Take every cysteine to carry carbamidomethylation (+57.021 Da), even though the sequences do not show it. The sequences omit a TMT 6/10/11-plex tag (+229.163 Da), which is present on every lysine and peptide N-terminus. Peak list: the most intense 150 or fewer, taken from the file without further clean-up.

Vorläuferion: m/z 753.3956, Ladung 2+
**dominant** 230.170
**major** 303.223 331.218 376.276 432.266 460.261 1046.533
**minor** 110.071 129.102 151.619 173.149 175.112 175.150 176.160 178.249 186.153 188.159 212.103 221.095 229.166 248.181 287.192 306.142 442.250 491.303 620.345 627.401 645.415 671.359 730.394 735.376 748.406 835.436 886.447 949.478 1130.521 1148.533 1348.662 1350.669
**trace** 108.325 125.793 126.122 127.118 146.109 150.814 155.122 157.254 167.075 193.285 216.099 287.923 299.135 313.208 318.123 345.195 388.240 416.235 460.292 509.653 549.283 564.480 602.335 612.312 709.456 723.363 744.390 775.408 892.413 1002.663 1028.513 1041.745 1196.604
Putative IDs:
  TEPNSQEDK 99%
Modifications: only the fixed ones | Chemical formula: C57[13C]8H106N14[15N]2O24 | Precursor mass error: -0.6 ppm | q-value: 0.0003 | Protein: LIM and calponin homology domains-containing protein 1 (LIMCH1, Q9UPQ0) | Observed mass: 1504.777 Da | Residues the ladder does not order: none
Marked peaks:
mz,ion
230.170,intact tag
376.276,y1
460.261,b2
331.218,b1
432.266,a2
1046.533,y7
303.223,a1
835.436,y5
1130.521,b8
491.303,y2
620.345,y3
671.359,b4
212.103,internal PN
886.447,b6
442.250,b2-18
730.394,y4-18
748.406,y4
949.478,y6
744.390,p-18(2+)
126.122,tag reporter
299.135,internal PNS
127.118,tag reporter
1028.513,y7-18
602.335,y3-18
216.099,internal SQ

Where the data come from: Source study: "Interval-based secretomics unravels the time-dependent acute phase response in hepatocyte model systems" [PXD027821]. This sample is of Homo sapiens origin. Sample details: material: secretome (cell culture supernatant). Digestion enzyme: trypsin. The instrument used was Q Exactive.